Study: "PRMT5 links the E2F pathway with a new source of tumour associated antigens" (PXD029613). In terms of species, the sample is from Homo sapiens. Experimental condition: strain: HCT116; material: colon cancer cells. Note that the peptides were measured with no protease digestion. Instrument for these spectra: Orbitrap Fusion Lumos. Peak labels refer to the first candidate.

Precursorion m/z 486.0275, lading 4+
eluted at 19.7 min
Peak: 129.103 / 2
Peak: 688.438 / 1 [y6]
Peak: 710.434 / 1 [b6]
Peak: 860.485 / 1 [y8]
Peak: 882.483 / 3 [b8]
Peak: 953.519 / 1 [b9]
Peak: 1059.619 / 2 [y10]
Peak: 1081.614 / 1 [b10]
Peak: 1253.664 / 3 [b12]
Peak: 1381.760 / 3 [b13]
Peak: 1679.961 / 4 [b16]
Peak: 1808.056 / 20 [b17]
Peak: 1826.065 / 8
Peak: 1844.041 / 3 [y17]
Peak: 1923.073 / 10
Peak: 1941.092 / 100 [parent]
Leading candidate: PKRKAEGDAKGDKAKVKD, 99%
Molecular formula: C82H145N27O27; Precursor mass error: +0.3 ppm; Matched intensity: 88%; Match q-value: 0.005; Protein's organism: Homo sapiens; Precursor neutral mass: 1940.081 Da; Stretches of unproven order: K2-E6, G7-D8, G11-D12, A14-V16